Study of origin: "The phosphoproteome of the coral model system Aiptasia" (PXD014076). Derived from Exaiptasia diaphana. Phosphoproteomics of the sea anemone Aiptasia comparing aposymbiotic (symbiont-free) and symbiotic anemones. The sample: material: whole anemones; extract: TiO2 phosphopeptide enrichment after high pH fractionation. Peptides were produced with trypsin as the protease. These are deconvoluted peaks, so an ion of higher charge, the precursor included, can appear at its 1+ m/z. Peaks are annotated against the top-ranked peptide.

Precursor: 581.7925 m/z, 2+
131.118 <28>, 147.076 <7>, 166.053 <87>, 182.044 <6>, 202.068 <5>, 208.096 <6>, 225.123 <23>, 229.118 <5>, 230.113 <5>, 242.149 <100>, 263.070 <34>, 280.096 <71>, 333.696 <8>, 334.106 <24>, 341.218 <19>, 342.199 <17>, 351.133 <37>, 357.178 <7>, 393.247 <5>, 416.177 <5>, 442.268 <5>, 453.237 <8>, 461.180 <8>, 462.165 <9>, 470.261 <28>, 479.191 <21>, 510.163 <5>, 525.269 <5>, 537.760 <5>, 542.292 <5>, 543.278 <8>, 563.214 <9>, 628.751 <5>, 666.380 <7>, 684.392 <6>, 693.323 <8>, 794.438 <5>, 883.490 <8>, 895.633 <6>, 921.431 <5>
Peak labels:
- y1 +M(ox), 166.05
- y2 +N, 280.10
- y3 +A, 351.13
- y4 +Q, 479.19
- y6 +LT, 693.32
- y8 +VE, 921.43
- b2 +LQ, 242.15
- b3 +V, 341.22
- b4 +E, 470.26
- b6 +LT, 684.39
- b8 +QA, 883.49
- y2-NH3, 263.07
- y3-NH3, 334.11
- y4-H2O, 461.18
- y4-NH3, 462.17
- y5-NH3, 563.21
- b2-NH3, 225.12
- b4-NH3, 453.24
- b6-H2O, 666.38
- b7-H2O, 794.44
- a4, 442.27
- int. VE, 229.12
- int. TQ, 230.11
- int. VEL, 342.20
- int. QVE, 357.18
Peptide call: LQVELTQANM(ox) (confidence 0.99)
Mods: oxidation on M10
Molecular formula: C48H83N13O18S
Monoisotopic mass: 1161.5700 Da
Explained intensity: 84%
Backbone bonds with an ion: 7 of 9
Precursor neutral mass: 1161.570 Da
Cleavage: one end was not made by the enzyme
Order not shown by the fragments: L1-Q2, L5-T6